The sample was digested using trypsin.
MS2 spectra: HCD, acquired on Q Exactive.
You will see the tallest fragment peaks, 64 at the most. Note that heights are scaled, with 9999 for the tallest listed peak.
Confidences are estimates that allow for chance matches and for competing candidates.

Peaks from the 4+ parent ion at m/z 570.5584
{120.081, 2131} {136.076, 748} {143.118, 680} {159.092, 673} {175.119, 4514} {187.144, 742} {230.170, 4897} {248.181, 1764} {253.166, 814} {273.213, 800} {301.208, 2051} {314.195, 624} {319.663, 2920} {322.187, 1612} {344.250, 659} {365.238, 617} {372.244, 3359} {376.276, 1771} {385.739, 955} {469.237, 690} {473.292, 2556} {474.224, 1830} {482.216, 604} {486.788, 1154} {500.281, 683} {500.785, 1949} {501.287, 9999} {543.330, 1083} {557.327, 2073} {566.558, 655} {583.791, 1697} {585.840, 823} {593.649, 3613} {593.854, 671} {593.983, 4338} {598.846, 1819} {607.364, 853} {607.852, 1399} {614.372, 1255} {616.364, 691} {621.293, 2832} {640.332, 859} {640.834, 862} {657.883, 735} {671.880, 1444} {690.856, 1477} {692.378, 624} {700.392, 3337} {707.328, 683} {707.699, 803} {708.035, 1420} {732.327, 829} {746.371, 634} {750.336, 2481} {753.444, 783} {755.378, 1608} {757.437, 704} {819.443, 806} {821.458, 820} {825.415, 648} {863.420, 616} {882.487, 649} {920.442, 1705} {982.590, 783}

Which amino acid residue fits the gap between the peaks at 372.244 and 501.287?
The gap equals 129.043 and corresponds to glutamate (E), which has a residue mass of 129.043.

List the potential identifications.
(tmt)-AAEIRETLTQGLEFC(cam)RR
Posterior probability: 0.99

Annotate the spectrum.
y1 (175.119); y4 2+ (319.663); y7 2+ (469.237); y9 2+ (583.791); y10 2+ (640.332); y11 2+ (690.856); y12 2+ (755.378); y14 3+ (593.649); b1 (301.208); b2 (372.244); b3 (501.287); b4 (614.372); b5 2+ (385.739); b7 2+ (500.785); b8 2+ (557.327); b9 2+ (607.852); b10 2+ (671.880); b11 2+ (700.392); b13 2+ (821.458); y2-NH3 (314.195); y3-NH3 (474.224); y4-NH3 (621.293); y5-NH3 (750.336); y6-NH3 (863.420); y7-NH3 (920.442); y12-H2O 2+ (746.371); b5-NH3 (753.444); b6-NH3 (882.487); b9-H2O 2+ (598.846); a1 (273.213); a2 (344.250); a3 (473.292); internal IRET (500.281); imm. F (120.081); intact tag (230.170); y14 3+ M+1 (593.983); y10 2+ M+1 (640.834)

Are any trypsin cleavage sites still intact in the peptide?
2, on the C-terminal side of R5 and R16.

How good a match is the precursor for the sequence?
Calc. m/z 570.5586, error -0.4 ppm.